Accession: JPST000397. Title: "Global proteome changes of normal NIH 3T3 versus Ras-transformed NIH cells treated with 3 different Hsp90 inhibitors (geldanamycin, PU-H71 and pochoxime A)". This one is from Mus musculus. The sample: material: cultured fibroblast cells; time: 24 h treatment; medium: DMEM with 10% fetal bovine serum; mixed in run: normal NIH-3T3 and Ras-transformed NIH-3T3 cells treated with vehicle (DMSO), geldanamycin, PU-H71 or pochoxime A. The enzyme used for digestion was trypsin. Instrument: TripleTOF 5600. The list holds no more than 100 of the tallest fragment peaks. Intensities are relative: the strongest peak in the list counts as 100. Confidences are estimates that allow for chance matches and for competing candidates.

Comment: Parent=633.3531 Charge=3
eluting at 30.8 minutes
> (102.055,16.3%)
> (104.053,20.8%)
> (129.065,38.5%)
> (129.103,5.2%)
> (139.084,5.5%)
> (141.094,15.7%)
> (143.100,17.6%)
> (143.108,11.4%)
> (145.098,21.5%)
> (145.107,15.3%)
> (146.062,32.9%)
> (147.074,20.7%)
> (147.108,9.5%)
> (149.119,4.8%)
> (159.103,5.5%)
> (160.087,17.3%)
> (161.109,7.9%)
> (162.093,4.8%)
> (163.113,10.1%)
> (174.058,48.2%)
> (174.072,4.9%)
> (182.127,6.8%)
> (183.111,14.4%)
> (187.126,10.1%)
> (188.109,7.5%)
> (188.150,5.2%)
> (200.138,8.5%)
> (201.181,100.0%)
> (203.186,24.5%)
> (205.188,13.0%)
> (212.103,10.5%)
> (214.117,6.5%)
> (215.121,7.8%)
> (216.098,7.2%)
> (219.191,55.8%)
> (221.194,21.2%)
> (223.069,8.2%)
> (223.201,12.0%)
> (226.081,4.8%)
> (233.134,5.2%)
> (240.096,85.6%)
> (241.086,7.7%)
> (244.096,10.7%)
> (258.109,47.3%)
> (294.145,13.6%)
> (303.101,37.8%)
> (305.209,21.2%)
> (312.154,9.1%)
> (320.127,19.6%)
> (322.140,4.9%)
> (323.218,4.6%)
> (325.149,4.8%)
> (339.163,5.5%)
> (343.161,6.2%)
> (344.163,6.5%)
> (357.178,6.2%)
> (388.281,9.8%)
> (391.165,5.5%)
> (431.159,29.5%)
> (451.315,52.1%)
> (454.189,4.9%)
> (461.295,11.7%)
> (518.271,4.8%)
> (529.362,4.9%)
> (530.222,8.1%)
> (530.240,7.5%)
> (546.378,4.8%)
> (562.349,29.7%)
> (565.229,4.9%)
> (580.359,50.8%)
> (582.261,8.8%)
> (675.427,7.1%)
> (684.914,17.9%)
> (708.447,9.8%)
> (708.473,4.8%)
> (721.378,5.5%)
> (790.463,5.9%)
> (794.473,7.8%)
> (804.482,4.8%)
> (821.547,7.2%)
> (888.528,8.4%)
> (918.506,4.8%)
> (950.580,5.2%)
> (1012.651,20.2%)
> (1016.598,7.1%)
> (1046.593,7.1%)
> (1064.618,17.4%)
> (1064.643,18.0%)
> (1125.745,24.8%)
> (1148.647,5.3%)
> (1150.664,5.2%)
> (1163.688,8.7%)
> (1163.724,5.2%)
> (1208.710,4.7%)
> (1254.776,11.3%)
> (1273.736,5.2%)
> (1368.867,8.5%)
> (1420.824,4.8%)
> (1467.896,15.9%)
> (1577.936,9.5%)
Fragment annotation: 451.315 -> y1+ +K[+304.2054], 580.359 -> y2+ +E, 1012.651 -> y3+ +K[+304.2054], 1125.745 -> y4+ +L, 1254.776 -> y5+ +E, 684.914 -> y6++ +N, 1467.896 -> y7+ +V, 174.058 -> b1+ +[+42.0106]-M, 303.101 -> b2+ +E, 431.159 -> b3+ +Q, 530.222 -> b4+ +V, 562.349 -> y2-H2O+, 1577.936 -> y8-H2O+, 146.062 -> a1+, 325.149 -> internal VNE-H2O, 339.163 -> internal EQV-H2O, 343.161 -> internal VNE, 357.178 -> internal EQV, 675.427 -> internal ELK[+304.2054], 102.055 -> imm. E, 104.053 -> imm. M, 305.209 -> whole tag
Proposed sequence: [+42.0106]-MEQVNELK[+304.2054]EK[+304.2054] 0.99
Modified residues: acetylation on the N-terminus, an iTRAQ 8-plex tag on K8 and an iTRAQ 8-plex tag on K10 | Elemental formula: C68[13C]14H140N20[15N]2O26S | Monoisotopic mass: 1897.0440 Da | Error: -3.4 ppm | Bonds covered: 9 of 9 | Source protein: Stress-induced-phosphoprotein 1 (Stip1, Q60864) | Order taken from the database: none